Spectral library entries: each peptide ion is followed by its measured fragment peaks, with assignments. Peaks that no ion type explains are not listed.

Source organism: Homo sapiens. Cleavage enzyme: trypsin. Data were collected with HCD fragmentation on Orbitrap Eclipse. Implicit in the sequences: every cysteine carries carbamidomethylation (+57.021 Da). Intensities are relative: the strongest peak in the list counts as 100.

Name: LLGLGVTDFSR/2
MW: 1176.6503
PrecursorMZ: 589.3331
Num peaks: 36
120.080 3 F immonium
129.101 4 internal GV-CO
143.117 6 internal LG-CO
157.099 1 internal GV
171.113 5 internal LG
173.128 3 internal VT-CO
175.119 9 y1
199.180 54 a2
201.123 2 internal VT
227.176 25 b2
228.133 4 internal GLG
235.106 2 internal FS
245.125 3 y2-NH3
262.153 2 y2
284.198 33 b3
327.204 3 internal GLGV
341.220 3 internal LGLG
391.206 1 y3-H2O
392.193 2 y3-NH3
409.221 20 y3
467.243 2 y9-H2O²⁺
476.249 2 y9²⁺
524.249 7 y4
532.788 2 y10²⁺
580.327 3 prec-H2O²⁺
580.822 3 prec-NH3²⁺
625.297 30 y5
724.366 13 y6
763.382 3 y7-H2O
764.365 2 y7-NH3
781.387 73 y7
894.470 12 y8
933.476 2 y9-H2O
934.458 2 y9-NH3
951.492 100 y9
1064.573 7 y10
Confidence: 99%

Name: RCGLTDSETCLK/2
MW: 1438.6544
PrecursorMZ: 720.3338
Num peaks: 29
129.101 67 y1-H2O
130.085 40 y1-NH3
133.042 38 C(cam) immonium
147.112 56 y1
217.082 9 internal TD
260.195 31 y2
262.085 14 internal TC
420.224 22 y3
487.242 15 b4
501.728 10 b9-H2O²⁺
521.276 24 y4
570.284 9 b5-H2O
588.294 16 b5
686.297 20 b6-NH3
703.321 100 b6
711.337 27 prec-H2O²⁺
711.824 48 prec-NH3²⁺
737.352 24 y6
790.355 26 b7
891.401 24 a8
902.375 11 b8-NH3
919.392 62 b8
1002.430 22 b9-H2O
1020.436 30 b9
1123.514 9 y10
1152.476 31 a10
1180.475 56 b10
1265.556 40 y11-H2O
1293.547 38 b11
Confidence: 99%

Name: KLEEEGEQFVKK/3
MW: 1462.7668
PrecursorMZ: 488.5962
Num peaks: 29
120.080 34 F immonium
129.101 100 y1-H2O
130.085 11 y1-NH3
147.112 26 y1
187.071 11 internal EG
215.138 16 internal LE-CO
228.170 9 internal VK
243.134 11 internal LE
257.196 7 y2-H2O
275.207 36 y2
276.133 8 internal QF
316.693 14 y5-NH3²⁺
353.217 8 b3-H2O
374.275 17 y3
418.234 11 y7²⁺
482.923 50 prec-NH3³⁺
483.254 61 b4-NH3
500.274 17 b4
521.346 40 y4
602.798 14 y10-H2O²⁺
611.803 20 y10²⁺
612.297 16 b5-NH3
629.320 9 b5
632.378 20 y5-NH3
649.405 16 y5
668.341 45 y11²⁺
686.334 23 b6
815.377 26 b7
835.468 11 y7
Confidence: 99%

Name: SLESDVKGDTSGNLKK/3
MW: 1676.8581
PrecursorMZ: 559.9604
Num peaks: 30
129.102 32 y1-H2O
130.086 3 y1-NH3
147.113 6 y1
173.129 100 a2
189.088 3 internal TS
199.072 4 internal ES-H2O
201.124 23 b2
215.140 3 internal LE-CO
217.081 4 internal ES
242.188 3 internal LK
243.134 3 internal LE
275.209 5 y2
301.152 2 internal KGD
312.158 3 b3-H2O
314.100 5 internal ESD-H2O
330.168 4 b3
332.110 7 internal ESD
524.298 9 y10²⁺
573.831 10 y11²⁺
631.343 6 y12²⁺
646.384 4 y6
674.861 29 y13²⁺
730.378 21 y14-H2O²⁺
739.382 74 y14²⁺
747.432 7 y7
862.452 3 y8
901.468 4 y9-H2O
902.458 3 y9-NH3
919.484 23 y9
1047.579 9 y10
Confidence: 99%

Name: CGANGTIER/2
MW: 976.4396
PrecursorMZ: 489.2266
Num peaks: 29
129.065 4 internal GA
133.042 48 a1
158.091 6 y1-NH3
175.118 47 y1
190.064 24 a2
200.048 4 b2-H2O
218.059 71 b2
261.102 5 a3
271.088 4 b3-H2O
287.136 10 y2-NH3
289.097 69 b3
304.162 23 y2
386.115 4 b4-NH3
403.139 9 b4
417.247 29 y3
443.137 6 b5-NH3
480.224 31 prec-H2O²⁺
518.296 21 y4
557.303 6 y5-H2O
575.317 76 y5
671.351 5 y6-H2O
672.334 26 y6-NH3
689.360 100 y6
742.388 4 y7-H2O
743.371 14 y7-NH3
760.396 63 y7
799.409 4 y8-H2O
800.392 18 y8-NH3
817.417 61 y8
Confidence: 99%